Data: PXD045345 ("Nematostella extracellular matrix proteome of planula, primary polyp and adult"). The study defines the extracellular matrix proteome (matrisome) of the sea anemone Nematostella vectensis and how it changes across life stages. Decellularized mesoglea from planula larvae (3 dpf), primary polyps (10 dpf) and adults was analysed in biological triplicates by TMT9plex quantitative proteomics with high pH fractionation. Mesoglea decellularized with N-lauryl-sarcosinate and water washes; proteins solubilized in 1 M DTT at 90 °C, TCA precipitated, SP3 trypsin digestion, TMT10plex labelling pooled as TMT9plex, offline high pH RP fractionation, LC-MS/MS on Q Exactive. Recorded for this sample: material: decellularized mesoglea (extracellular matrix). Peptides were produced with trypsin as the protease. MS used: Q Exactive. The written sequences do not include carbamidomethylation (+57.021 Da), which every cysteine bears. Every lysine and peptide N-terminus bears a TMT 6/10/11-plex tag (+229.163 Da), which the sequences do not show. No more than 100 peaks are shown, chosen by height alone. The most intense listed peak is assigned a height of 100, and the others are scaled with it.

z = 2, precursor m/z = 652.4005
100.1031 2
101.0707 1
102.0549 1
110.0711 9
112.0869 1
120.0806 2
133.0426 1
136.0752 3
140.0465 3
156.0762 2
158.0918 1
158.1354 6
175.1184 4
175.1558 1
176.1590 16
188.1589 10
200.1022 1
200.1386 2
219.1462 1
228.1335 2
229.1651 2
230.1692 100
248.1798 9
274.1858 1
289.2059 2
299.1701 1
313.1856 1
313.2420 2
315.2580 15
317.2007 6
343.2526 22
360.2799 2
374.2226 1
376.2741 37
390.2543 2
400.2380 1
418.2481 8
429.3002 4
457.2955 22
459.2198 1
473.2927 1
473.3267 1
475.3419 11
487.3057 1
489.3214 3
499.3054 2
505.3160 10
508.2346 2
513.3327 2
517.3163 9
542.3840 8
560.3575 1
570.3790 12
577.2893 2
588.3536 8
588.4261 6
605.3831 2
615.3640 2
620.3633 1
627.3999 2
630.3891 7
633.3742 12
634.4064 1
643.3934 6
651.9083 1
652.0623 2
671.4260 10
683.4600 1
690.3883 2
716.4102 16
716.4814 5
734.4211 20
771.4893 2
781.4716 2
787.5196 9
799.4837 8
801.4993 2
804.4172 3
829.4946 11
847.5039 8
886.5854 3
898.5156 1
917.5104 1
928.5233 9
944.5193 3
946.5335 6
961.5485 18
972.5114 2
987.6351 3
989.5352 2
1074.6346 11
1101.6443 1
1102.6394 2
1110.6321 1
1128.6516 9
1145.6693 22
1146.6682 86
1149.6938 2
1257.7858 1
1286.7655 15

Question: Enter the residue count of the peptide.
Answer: Residue count: 7.

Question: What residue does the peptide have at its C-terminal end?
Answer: Lysine, symbol K.

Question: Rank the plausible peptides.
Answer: LNLTQEK 0.99

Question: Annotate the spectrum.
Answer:
376.2741: y1 +K
505.3160: y2 +E
633.3742: y3 +Q
734.4211: y4 +T
847.5039: y5 +L
961.5485: y6 +N
343.2526: b1 +L
457.2955: b2 +N
570.3790: b3 +L
671.4260: b4 +T
799.4837: b5 +Q
928.5233: b6 +E
487.3057: y2-H2O
615.3640: y3-H2O
716.4102: y4-H2O
829.4946: y5-H2O
944.5193: y6-NH3
781.4716: b5-H2O
315.2580: a1
429.3002: a2
542.3840: a3
771.4893: a5
643.3934: precursor-H2O²⁺
101.0707: Imm-Q
102.0549: Imm-E
230.1692: whole tag

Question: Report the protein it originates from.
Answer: NAD-dependent protein deacetylase (NEMVEDRAFT_v1g228435, A7RNW2), residues 9 to 15.